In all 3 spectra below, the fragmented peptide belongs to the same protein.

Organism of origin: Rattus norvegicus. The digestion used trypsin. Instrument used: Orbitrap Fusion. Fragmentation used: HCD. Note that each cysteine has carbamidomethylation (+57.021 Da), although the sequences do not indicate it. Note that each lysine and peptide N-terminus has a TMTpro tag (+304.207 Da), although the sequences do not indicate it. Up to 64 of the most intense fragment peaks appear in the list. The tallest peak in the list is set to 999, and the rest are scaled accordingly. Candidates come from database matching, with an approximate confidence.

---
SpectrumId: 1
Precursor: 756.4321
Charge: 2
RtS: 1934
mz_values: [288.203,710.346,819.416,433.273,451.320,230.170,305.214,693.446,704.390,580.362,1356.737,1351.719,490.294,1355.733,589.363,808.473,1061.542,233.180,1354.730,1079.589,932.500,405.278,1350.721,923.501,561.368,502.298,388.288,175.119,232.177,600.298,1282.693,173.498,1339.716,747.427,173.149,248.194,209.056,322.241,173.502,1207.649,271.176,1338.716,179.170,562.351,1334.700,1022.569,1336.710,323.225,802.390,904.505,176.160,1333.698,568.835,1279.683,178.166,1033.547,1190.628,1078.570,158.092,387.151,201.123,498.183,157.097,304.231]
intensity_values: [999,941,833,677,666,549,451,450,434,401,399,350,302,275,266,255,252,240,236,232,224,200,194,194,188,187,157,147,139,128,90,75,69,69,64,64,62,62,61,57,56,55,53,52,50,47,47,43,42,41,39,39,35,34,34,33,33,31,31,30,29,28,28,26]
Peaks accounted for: 451.320 is y_1+; 580.362 is y_2+; 693.446 is y_3+; 808.473 is y_4+; 923.501 is y_5+; 1022.569 is y_6+; 1079.589 is y_7+; 433.273 is b_1+; 490.294 is b_2+; 589.363 is b_3+; 704.390 is b_4+; 819.416 is b_5+; 932.500 is b_6+; 1061.542 is b_7+; 562.351 is y_2-H2O+; 802.390 is b_5-NH3+; 405.278 is a_1+; 561.368 is a_3+; 904.505 is a_6+; 1033.547 is a_7+; 747.427 is precursor-H2O++; 157.097 is internal GV; 387.151 is internal GVDD; 305.214 is whole tag
Ranking:
1. QGVDDIEK [99%]

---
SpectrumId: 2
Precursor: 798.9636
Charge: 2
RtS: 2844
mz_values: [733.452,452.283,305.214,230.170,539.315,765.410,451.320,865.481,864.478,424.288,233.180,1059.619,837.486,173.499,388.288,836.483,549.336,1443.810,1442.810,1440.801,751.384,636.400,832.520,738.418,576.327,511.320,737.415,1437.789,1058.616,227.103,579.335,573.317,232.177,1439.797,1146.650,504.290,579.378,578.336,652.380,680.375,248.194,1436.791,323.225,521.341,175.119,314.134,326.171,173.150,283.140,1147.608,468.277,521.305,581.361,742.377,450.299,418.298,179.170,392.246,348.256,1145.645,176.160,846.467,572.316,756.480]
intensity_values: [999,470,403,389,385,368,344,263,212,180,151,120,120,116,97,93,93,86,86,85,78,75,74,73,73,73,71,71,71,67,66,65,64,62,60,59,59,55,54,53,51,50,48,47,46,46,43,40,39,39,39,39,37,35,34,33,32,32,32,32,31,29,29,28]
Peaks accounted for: 451.320 is y_1+; 579.378 is y_2+; 636.400 is y_3+; 733.452 is y_4+; 832.520 is y_5+; 1058.616 is y_7+; 1145.645 is y_8+; 452.283 is b_1+; 539.315 is b_2+; 765.410 is b_4+; 864.478 is b_5+; 521.305 is b_2-H2O+; 846.467 is b_5-H2O+; 424.288 is a_1+; 511.320 is a_2+; 737.415 is a_4+; 836.483 is a_5+; 227.103 is internal PE; 283.140 is internal PGQ; 314.134 is internal SPE; 326.171 is internal PEV; 305.214 is whole tag
Ranking:
1. FSPEVPGQK [99%]

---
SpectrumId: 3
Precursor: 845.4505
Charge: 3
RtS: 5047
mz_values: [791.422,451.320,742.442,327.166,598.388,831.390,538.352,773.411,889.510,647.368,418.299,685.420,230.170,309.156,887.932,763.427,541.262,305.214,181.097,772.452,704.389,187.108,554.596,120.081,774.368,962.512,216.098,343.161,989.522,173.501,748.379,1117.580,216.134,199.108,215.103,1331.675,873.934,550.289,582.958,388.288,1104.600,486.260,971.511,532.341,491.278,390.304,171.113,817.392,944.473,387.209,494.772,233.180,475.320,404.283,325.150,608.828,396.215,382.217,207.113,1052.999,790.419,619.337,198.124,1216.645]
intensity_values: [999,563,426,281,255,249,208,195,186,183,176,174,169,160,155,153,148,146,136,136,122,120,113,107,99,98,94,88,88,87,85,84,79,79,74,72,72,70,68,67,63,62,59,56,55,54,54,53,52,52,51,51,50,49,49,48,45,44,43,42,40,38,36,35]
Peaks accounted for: 451.320 is y_1+; 598.388 is y_2+; 685.420 is y_3+; 742.442 is y_4+; 889.510 is y_5+; 1104.600 is y_7+; 773.411 is y_11++; 418.299 is b_1+; 475.320 is b_2+; 532.341 is b_3+; 647.368 is b_4+; 704.389 is b_5+; 791.422 is b_6+; 989.522 is b_8+; 1117.580 is b_9+; 1216.645 is b_10+; 1331.675 is b_11+; 971.511 is b_8-H2O+; 390.304 is a_1+; 763.427 is a_6+; 171.113 is internal PT-CO; 181.097 is internal PT-H2O; 187.108 is internal VS; 199.108 is internal PT; 215.103 is internal VD; 216.098 is internal SQ; 309.156 is internal PTQ-H2O; 327.166 is internal PTQ; 343.161 is internal QVD; 541.262 is internal PTQVD; 120.081 is Imm-F; 305.214 is whole tag
Ranking:
1. LGGDGSPTQVDVSQFGSFK [99%]

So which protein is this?
Microtubule-associated protein 1B (Map1b, P15205).